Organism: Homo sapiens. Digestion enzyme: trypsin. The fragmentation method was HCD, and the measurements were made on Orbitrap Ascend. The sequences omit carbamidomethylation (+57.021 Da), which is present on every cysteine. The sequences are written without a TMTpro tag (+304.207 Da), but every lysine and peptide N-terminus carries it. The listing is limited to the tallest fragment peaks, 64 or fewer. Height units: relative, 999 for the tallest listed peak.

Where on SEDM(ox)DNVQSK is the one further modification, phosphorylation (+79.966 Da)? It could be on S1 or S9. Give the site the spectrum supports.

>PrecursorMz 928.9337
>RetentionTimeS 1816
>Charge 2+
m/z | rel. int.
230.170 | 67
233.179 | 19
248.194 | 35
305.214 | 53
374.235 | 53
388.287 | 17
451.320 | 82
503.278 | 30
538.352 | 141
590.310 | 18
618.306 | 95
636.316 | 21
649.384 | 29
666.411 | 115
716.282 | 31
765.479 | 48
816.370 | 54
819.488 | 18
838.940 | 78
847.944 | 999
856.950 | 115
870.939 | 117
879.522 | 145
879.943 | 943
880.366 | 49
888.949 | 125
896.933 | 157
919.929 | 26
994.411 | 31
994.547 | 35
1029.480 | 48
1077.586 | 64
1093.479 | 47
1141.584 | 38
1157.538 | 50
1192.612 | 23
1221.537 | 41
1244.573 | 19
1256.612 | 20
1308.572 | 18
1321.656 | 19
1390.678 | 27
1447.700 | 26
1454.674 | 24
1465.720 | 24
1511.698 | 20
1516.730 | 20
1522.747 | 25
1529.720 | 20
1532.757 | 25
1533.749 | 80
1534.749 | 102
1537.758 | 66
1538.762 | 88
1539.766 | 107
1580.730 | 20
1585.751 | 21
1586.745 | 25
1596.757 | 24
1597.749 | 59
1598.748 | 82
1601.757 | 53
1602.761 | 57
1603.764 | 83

y2 at 538.352, y3 at 666.411 and y5 at 879.522 can be matched with the modification on S1, but not with it on S9. The modification is placed on S1, which gives S(ph)EDM(ox)DNVQSK.

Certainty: 99%
Fragment matches: intact tag (305.214) | y1 (451.320) | b2-H3PO4 (503.278) | y2 (538.352) | b3-H3PO4 (618.306) | y3-NH3 (649.384) | y3 (666.411) | b3 (716.282) | y4 (765.479) | y5 (879.522) | p-H3PO4^2+ (879.943) | b5-H3PO4 (880.366) | p-CH4SO^2+ (896.933) | p-H2O^2+ (919.929) | b6-H3PO4 (994.411) | y6 (994.547) | y7-CH4SO (1077.586) | b7-H3PO4 (1093.479) | y7 (1141.584) | y8-CH4SO (1192.612) | b8-H3PO4 (1221.537) | y8 (1256.612) | b9-H3PO4 (1308.572) | y9-CH4SO (1321.656)